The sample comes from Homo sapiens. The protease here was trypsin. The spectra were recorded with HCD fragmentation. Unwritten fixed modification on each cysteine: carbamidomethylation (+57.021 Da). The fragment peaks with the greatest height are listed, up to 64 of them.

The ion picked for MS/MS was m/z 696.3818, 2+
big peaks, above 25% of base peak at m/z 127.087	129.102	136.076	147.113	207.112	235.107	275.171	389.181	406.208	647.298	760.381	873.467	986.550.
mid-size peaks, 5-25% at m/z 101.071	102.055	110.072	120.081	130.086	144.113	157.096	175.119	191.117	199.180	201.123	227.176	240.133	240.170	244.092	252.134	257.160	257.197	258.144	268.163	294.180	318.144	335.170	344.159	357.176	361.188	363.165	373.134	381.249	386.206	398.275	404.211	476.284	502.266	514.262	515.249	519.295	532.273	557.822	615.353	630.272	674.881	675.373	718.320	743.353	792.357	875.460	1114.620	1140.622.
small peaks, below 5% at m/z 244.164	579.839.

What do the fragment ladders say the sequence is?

Precursor (2+) at m/z 696.3818: neutral mass 1390.749 Da.

y ladder, read from the C-terminal end, beginning with water plus a proton (19.018):
y1 147.113: +128.095 = K
y2 275.171: +128.058 = Q
y3 404.211: +129.040 = E
y4 532.273: +128.062 = Q
y5 647.298: +115.025 = D
y6 760.381: +113.083 = L/I
y7 873.467: +113.086 = L/I
y8 986.550: +113.083 = L/I
Gap from the last y ion to MH+: 405.21 = an unresolved gap

b ions, from the N-terminus, starting at a proton (1.007):
b(n) 406.208: +405.201 = an unresolved gap
b(n) 519.295: +113.087 = L/I

Together the steps give [405.201 Da]LLLDQEQK, with each open stretch written as its mass. L stands for leucine or isoleucine, which have the same mass.

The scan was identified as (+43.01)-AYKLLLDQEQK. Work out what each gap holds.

Gap 405.201 -> (+43.01)-AYK (405.201)
Peptide mass: 1390.746 Da (calculated).

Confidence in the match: very strong
Matched peaks: 147.113: y1 +K | 275.171: y2 +Q | 404.211: y3 +E | 532.273: y4 +Q | 647.298: y5 +D | 760.381: y6 +L | 873.467: y7 +L | 986.550: y8 +L | 557.822: y9²⁺ +K | 406.208: b3 +(+43.01)-AYK | 519.295: b4 +L | 129.102: y1-H2O | 130.086: y1-NH3 | 257.160: y2-H2O | 258.144: y2-NH3 | 386.206: y3-H2O | 514.262: y4-H2O | 515.249: y4-NH3 | 630.272: y5-NH3 | 743.353: y6-NH3 | 389.181: b3-NH3 | 502.266: b4-NH3 | 615.353: b5-NH3 | 199.180: internal LL-CO | 227.176: internal LL | 244.092: internal DQ | 357.176: internal LDQ | 373.134: internal DQE | 101.071: imm(Q) | 102.055: imm(E) | 136.076: imm(Y)